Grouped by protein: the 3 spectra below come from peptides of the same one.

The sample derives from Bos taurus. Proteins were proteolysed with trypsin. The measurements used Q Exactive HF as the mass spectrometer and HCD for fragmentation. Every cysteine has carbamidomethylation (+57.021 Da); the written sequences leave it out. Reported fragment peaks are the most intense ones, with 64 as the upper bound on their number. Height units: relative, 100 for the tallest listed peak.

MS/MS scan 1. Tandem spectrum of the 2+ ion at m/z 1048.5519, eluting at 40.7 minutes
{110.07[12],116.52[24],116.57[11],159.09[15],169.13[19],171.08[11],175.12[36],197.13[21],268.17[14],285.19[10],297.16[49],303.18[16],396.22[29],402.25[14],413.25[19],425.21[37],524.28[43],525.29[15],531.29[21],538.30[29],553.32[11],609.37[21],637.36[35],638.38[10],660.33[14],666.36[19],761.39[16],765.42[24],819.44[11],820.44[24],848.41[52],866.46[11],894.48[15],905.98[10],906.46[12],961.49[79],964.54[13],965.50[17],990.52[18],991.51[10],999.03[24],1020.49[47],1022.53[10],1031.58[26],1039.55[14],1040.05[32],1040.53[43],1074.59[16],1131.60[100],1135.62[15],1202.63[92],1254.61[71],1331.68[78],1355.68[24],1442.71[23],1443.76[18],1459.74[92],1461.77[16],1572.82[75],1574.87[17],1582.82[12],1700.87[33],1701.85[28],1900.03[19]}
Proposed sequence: VPAQQLQEAGILSTEEVQR (confidence 99%)
Fragment ions: a2 at 169.13, y1 at 175.12, b2 at 197.13, b3 at 268.17, internal PAQ at 297.16, y2 at 303.18, b4 at 396.22, y3 at 402.25, internal PAQQ at 425.21, b5 at 524.28, y4 at 531.29, internal PAQQL at 538.30, a6 at 609.37, b6 at 637.36, y5 at 660.33, internal PAQQLQ at 666.36, b7 at 765.42, y7 at 848.41, b8 at 894.48, y16-H2O^2 at 905.98, y16-NH3^2 at 906.46, y8 at 961.49, b9 at 965.50, y18^2 at 999.03, b10 at 1022.53, p-H2O^2 at 1039.55, p-NH3^2 at 1040.05, y9 at 1074.59, y10 at 1131.60, b11 at 1135.62, y11 at 1202.63, y12 at 1331.68, y13-NH3 at 1442.71, y13 at 1459.74, y14 at 1572.82, y15 at 1700.87

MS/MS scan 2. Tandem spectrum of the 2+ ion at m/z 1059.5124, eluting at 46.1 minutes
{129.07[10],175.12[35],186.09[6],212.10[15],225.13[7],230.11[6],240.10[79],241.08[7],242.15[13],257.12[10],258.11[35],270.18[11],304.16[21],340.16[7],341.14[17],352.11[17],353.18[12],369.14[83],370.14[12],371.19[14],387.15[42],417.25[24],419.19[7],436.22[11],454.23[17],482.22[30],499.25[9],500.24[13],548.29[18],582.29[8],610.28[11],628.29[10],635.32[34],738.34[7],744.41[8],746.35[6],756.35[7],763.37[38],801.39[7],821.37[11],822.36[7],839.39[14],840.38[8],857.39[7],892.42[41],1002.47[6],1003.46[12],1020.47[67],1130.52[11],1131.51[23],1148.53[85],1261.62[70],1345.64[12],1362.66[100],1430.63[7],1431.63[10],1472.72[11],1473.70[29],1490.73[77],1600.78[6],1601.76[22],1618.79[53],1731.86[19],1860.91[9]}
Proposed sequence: EQELQQTLQQEQSMLER (confidence 99%)
Fragment ions: y1 at 175.12, a2 at 230.11, b2-H2O at 240.10, b2-NH3 at 241.08, internal LQ at 242.15, internal QQ at 257.12, b2 at 258.11, y2 at 304.16, internal QEL-H2O at 353.18, b3-H2O at 369.14, internal QEL at 371.19, b3 at 387.15, y3 at 417.25, b4-H2O at 482.22, internal QELQ at 499.25, b4 at 500.24, y4 at 548.29, b5-H2O at 610.28, b5 at 628.29, y5 at 635.32, b6-H2O at 738.34, y6-NH3 at 746.35, b6 at 756.35, y6 at 763.37, y13-NH3^2 at 801.39, b7-H2O at 839.39, b7-NH3 at 840.38, b7 at 857.39, y7 at 892.42, y8-NH3 at 1003.46, y8 at 1020.47, y9-H2O at 1130.52, y9-NH3 at 1131.51, y9 at 1148.53, y10 at 1261.62, y11-NH3 at 1345.64, y11 at 1362.66, y12-H2O at 1472.72, y12-NH3 at 1473.70, y12 at 1490.73, y13-H2O at 1600.78, y13-NH3 at 1601.76, y13 at 1618.79, y14 at 1731.86, y15 at 1860.91

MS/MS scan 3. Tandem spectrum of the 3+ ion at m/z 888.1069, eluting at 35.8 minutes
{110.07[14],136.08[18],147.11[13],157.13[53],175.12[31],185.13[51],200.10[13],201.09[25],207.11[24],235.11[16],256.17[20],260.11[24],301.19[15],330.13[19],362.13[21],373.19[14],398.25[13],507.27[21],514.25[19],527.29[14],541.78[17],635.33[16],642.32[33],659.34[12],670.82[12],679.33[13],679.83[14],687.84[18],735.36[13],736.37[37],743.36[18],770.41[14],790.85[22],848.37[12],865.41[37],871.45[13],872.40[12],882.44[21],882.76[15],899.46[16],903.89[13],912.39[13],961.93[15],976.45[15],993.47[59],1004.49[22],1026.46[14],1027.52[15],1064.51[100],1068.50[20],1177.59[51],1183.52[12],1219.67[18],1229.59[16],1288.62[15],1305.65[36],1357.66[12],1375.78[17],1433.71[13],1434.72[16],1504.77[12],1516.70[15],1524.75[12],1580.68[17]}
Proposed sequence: RLQEDKEQMAQQLAQETQGFQR (confidence 99%)
Fragment ions: y1 at 175.12, internal AQ at 200.10, internal QM at 260.11, b3 at 398.25, y4 at 507.27, b8^2 at 514.25, b4 at 527.29, y5 at 635.33, b5 at 642.32, b11-NH3^2 at 670.82, b11^2 at 679.33, b11^2+i at 679.83, y6 at 736.37, b12^2 at 743.36, b6 at 770.41, y7-NH3 at 848.37, y7 at 865.41, y15^2 at 882.44, b7 at 899.46, y8-NH3 at 976.45, y8 at 993.47, b8 at 1027.52, y9 at 1064.51, y18^2 at 1068.50, y10 at 1177.59, b10 at 1229.59, y11-NH3 at 1288.62, y11 at 1305.65, b11 at 1357.66, y12 at 1433.71, y12+i at 1434.72, y13 at 1504.77
Looks chimeric with: ALAEEVEVQDGPNEDGEM(+15.99)FMRPGK (3+, m/z 888.73): y1 at 147.11, b2 at 185.13, b3 at 256.17, y3 at 301.19, y10 at 1183.52, y14 at 1580.68

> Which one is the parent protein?
Plectin (PLEC, A0A3Q1MRS3).